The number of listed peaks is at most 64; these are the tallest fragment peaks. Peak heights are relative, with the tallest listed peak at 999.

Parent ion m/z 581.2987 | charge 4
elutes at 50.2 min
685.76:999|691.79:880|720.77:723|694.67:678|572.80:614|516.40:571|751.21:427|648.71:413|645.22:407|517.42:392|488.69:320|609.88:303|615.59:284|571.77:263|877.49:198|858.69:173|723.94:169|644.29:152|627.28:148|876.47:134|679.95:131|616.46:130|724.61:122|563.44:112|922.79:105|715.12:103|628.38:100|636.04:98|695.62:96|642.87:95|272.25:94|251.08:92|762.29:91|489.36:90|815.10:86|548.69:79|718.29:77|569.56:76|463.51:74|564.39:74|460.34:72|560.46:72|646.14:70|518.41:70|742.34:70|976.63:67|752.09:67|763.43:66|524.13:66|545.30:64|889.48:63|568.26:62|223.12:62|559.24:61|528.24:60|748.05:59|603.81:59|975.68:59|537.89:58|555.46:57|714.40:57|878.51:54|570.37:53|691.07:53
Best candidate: YSEVQSQLVEEEEKAKQLGK
Posterior probability: 90%
Monoisotopic mass: 2321.1751 Da; Explained intensity: 46%; Cleavages seen: 10 of 19; From protein: Myosin heavy chain, non-muscle (CGI_10008717, K1QXX7); Taxon: Magallana gigas; Order not shown by the fragments: E10-K14, A15-K20
Assignments: 691.79 y18+++, 720.77 y19+++, 694.67 y12++, 572.80 y15+++, 751.21 y13++, 648.71 y17+++, 645.22 y11++, 615.59 y16+++, 858.69 y15++, 644.29 y6, 627.28 y6-NH3, 922.79 y16++, 636.04 y11-H2O++, 251.08 b2, 815.10 y14++, 555.46 y5-H2O

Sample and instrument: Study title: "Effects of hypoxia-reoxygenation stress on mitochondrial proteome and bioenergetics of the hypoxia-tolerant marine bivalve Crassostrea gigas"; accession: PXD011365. Taxon: Magallana gigas. Proteins were proteolysed with trypsin. Ion dissociation was performed by CID. Fragment m/z values are accurate only to about 0.5.